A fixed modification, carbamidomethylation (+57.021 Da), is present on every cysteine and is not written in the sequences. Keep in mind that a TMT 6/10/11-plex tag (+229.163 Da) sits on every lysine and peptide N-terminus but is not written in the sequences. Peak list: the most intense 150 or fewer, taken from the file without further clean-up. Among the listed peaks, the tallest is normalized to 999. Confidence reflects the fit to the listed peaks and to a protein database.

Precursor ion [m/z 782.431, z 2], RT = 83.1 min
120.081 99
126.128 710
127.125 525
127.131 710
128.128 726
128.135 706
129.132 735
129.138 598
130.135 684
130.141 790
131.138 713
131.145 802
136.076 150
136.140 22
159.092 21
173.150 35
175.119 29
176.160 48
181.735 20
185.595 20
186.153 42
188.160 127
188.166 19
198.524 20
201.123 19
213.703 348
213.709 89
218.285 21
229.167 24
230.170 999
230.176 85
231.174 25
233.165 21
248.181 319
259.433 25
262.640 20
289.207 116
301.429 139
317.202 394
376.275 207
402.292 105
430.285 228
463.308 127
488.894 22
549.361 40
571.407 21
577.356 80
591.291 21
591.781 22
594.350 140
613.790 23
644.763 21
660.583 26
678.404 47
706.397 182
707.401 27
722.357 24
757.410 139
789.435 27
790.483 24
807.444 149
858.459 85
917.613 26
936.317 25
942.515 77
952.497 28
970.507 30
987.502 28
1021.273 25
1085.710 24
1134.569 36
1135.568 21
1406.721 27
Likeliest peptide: SIFETYMSK
Estimated probability: 99%
Mods: only the fixed ones
Formula: C66[13C]8H116N12[15N]2O20S
Theoretical neutral mass: 1562.8420 Da
Bond coverage: 8 of 8
From protein: DIS3-like exonuclease 2 (Dis3l2, Q8CI75)
Residues: 48-56
Organism: Mus musculus
Stretches of unproven order: none
Fragment assignments:
ion	m/z
imm F	120.08
tag reporter	126.13
tag reporter	127.13
tag reporter	127.13
tag reporter	128.13
tag reporter	128.14
tag reporter	129.13
tag reporter	129.14
tag reporter	130.14
tag reporter	130.14
tag reporter	131.14
tag reporter	131.15
imm Y	136.08
intact tag	230.17
intact tag iso1	231.17
a1	289.21
b1	317.20
y1	376.28
a2	402.29
b2	430.29
y2	463.31
a3	549.36
b3	577.36
y3	594.35
a4	678.40
b4	706.40
b4 iso1	707.40
y4	757.41
b5-H2O	789.44
b5	807.44
y5	858.46
a6	942.52
b6-H2O	952.50
b6	970.51
y6	987.50
y7	1134.57
y7 iso1	1135.57

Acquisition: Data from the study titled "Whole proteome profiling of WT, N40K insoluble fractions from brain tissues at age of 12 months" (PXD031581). Biological source: Mus musculus. The sample: run type: fraction series; material: hippocampus; time: 12 months of age; extract: RIPA-insoluble fraction (8 M urea, 2% SDS); tmt mix: wild type and N40K transgenic; fraction: 29. Protease for the digest: trypsin. Fragmentation: HCD; instrument: Q Exactive HF.